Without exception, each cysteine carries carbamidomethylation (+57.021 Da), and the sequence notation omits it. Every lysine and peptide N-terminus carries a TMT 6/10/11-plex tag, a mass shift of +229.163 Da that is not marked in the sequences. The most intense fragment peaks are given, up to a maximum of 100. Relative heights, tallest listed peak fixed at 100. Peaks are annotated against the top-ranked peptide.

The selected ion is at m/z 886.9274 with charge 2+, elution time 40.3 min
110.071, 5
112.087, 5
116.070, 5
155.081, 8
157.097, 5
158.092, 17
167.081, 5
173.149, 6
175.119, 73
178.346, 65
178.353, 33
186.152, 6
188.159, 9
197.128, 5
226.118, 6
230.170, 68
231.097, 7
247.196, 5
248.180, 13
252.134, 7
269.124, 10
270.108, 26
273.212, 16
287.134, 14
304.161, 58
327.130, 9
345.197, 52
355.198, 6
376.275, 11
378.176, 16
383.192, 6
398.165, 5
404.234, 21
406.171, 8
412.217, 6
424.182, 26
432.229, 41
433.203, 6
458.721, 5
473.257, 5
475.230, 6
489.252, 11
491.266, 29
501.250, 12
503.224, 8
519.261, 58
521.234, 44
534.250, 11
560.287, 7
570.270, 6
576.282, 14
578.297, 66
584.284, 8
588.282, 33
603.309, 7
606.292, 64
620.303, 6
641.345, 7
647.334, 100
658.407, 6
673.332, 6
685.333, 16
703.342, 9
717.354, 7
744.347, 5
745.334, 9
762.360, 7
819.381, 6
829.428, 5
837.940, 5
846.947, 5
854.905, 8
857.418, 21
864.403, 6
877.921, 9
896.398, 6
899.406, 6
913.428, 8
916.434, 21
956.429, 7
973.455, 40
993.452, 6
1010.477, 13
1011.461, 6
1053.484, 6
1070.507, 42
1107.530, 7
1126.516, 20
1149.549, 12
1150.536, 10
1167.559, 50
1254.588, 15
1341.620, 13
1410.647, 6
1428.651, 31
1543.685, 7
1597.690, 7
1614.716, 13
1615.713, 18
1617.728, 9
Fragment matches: {"immonium R-17": 112.087, "int. PG": 155.081, "y1-17": 158.092, "y1": 175.119, "intact tag": 230.170, "int. TE": 231.097, "int. PPG": 252.134, "int. PGD": 270.108, "y2-17": 287.134, "y2": 304.161, "int. GPGD": 327.130, "b1": 345.197, "int. PGDL": 383.192, "a2": 404.234, "int. PGPGD": 424.182, "b2": 432.229, "y3": 433.203, "y8^2": 458.721, "a3": 491.266, "b3-18": 501.250, "b3": 519.261, "int. PPGPGD": 521.234, "y4": 534.250, "a4": 578.297, "y11^2": 584.284, "b4-18": 588.282, "b4": 606.292, "y5": 647.334, "b5-18": 685.333, "b5": 703.342, "y6-18": 744.347, "y6-17": 745.334, "y6": 762.360, "y7": 819.381, "a7": 829.428, "b7": 857.418, "p-18^2": 877.921, "y8-17": 899.406, "y8": 916.434, "y9-17": 956.429, "y9": 973.455, "y10-17": 1053.484, "y10": 1070.507, "b10": 1126.516, "y11-18": 1149.549, "y11-17": 1150.536, "y11": 1167.559, "y12": 1254.588, "y13": 1341.620, "y14-18": 1410.647, "y14": 1428.651}
Candidate sequences:
#1 DSSSPPGPGDLTEER, confident, 99%
Modified residues: only the fixed ones
Theoretical neutral mass: 1771.8427 Da
Precursor mass error: -1.4 ppm
Matched intensity: 73%
Bond coverage: 14 of 14
Protein match: Signal-induced proliferation-associated protein 1 (Sipa1, P46062)
Stretches of unproven order: none

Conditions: Species listed for the study: Homo sapiens and Mus musculus. The sample: material: patient-derived xenograft tumor; clinical group: ER-positive breast cancer; fraction: 04. Digest: trypsin. Instrument and fragmentation method: LTQ Orbitrap, HCD.